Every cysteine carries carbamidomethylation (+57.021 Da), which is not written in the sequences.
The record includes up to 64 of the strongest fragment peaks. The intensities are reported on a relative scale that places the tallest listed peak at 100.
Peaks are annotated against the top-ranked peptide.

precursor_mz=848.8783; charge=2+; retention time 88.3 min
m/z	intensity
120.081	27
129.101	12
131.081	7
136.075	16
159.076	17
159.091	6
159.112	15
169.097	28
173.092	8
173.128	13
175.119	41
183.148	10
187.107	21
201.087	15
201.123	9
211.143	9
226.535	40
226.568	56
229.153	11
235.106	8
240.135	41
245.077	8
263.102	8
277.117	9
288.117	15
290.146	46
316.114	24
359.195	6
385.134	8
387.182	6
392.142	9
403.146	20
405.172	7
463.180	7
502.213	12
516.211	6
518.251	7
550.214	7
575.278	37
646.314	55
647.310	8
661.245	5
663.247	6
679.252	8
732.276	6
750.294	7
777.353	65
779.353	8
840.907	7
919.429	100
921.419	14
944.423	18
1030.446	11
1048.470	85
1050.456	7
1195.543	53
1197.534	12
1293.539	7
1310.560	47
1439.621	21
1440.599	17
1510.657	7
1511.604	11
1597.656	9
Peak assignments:
175.119: y(1)+
290.146: y(2)+
405.172: y(3)+
518.251: y(4)+
575.278: y(5)+
646.314: y(6)+
777.353: y(7)+
919.429: y(9)+
1048.470: y(10)+
1195.543: y(11)+
1310.560: y(12)+
1439.621: y(13)+
1510.657: y(14)+
187.107: b(2)+
387.182: b(4)+
502.213: b(5)+
1293.539: y(12)-NH3+
169.097: b(2)-H2O+
240.135: b(3)-H2O+
159.112: a(2)+
359.195: a(4)+
131.081: int. SA-CO
159.076: int. SA
173.092: int. AE-CO
201.087: int. AE
235.106: int. DF-CO
245.077: int. ED
263.102: int. DF
277.117: int. FE
288.117: int. SAE
316.114: int. AED
392.142: int. EDF
403.146: int. SAED
463.180: int. AEDF
120.081: imm. F
Proposed peptide: VSAEDFEAAMAGLDDR 99%
Molecular formula: C70H109N19O28S; Calculated mass: 1695.7410 Da; Mass error: +0.6 ppm; Backbone bonds with an ion: 13 of 15; From protein: S-layer protein (Ferpe_1923, H9UEM9); Measured neutral mass: 1695.742 Da

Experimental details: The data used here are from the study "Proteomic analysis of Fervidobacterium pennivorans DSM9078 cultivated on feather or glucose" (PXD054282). This one is from Fervidobacterium pennivorans DSM 9078. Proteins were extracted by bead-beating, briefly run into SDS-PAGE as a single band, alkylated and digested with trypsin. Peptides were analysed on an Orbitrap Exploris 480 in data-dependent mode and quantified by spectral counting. The sample: strain: DSM 9078; genome: CP003260. For digestion, trypsin was used. Spectrometer: Orbitrap Exploris 480.